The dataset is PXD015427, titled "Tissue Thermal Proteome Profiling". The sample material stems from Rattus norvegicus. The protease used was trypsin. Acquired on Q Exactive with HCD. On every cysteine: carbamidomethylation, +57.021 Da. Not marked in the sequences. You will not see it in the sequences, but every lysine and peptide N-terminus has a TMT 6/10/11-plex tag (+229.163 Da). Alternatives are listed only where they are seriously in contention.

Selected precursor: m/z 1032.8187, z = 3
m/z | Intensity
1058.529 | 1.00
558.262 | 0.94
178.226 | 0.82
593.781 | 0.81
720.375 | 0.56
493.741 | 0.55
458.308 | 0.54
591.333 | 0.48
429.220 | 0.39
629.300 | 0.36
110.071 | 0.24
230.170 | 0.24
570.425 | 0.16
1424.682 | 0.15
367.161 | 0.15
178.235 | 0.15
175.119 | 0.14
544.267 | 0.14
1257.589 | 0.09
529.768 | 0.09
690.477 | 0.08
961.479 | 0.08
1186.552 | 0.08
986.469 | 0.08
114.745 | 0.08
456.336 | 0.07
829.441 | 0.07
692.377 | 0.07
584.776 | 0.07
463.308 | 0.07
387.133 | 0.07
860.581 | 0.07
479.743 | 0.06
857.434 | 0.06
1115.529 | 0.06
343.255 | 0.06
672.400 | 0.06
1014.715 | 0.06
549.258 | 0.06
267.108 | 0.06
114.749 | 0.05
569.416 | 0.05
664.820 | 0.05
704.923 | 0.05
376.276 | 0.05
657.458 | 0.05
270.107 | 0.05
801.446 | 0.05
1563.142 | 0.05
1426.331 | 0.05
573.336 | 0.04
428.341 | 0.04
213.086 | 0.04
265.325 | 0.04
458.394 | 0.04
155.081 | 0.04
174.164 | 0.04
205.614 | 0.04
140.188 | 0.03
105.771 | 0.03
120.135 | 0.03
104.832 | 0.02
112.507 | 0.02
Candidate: FVDEHEEAAAASGEPGPDPCEVDGLLR
Confidence: confident, 99%
Formula: C129[13C]4H203N34[15N]O48S
Theoretical neutral mass: 3095.4345 Da
Mass error: -0.1 ppm
Matched intensity: 75%
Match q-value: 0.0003
Protein match: Actin-related protein 2/3 complex subunit 5-like protein (Arpc5l, A1L108)
Location: 23-49
Species: Rattus norvegicus
Order not fixed by the main ion series: F1-D3, A11-E14, P15-D18, G24-L26
Peak assignments:
110.071: H immonium
155.081: internal PG
175.119: y1+
213.086: internal PD
230.170: tag ion
267.108: internal EH
270.107: internal GPD
367.161: internal PGPD
387.133: internal PCE
429.220: b5++
458.308: y4+
493.741: b6++
529.768: y9++
549.258: b7-H2O++
558.262: b7++
573.336: y5+
584.776: b8-H2O++
591.333: b3+
593.781: b8++
629.300: b9++
664.820: b10++
672.400: y6+
692.377: a4+
720.375: b4+
801.446: y7+
829.441: a5+
857.434: b5+
961.479: y8+
986.469: b6+
1058.529: y9+
1186.552: b8+
1257.589: b9+
1424.682: y13+